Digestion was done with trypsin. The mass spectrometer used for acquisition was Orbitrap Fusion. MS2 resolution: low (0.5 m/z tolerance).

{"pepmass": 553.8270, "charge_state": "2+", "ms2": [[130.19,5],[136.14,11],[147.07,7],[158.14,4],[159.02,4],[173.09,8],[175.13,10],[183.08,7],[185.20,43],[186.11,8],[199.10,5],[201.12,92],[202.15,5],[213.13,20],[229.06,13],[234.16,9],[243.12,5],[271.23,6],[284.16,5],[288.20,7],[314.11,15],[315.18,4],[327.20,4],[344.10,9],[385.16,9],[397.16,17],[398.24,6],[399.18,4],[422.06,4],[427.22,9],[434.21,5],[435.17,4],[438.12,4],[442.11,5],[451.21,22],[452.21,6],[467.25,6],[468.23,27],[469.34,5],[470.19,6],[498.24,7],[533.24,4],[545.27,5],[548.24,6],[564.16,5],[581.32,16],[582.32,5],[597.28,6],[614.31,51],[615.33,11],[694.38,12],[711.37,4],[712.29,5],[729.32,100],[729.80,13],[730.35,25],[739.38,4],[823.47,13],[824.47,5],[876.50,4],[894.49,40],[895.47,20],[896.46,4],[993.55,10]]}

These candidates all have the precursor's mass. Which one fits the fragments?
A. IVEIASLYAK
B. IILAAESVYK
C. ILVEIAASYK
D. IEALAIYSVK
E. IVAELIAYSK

E, peptide IVAELIAYSK.

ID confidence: 0.99
Peak labels: 136.14 immonium Y; 147.07 y1; 185.20 a2; 213.13 b2; 234.16 y2; 284.16 b3; 385.16 a4; 397.16 y3; 398.24 y3 13C; 451.21 y4-NH3; 452.21 y4-NH3 13C; 468.23 y4; 469.34 y4 13C; 581.32 y5; 582.32 y5 13C; 694.38 y6; 823.47 y7; 824.47 y7 13C; 876.50 y8-H2O; 894.49 y8; 895.47 y8 13C; 993.55 y9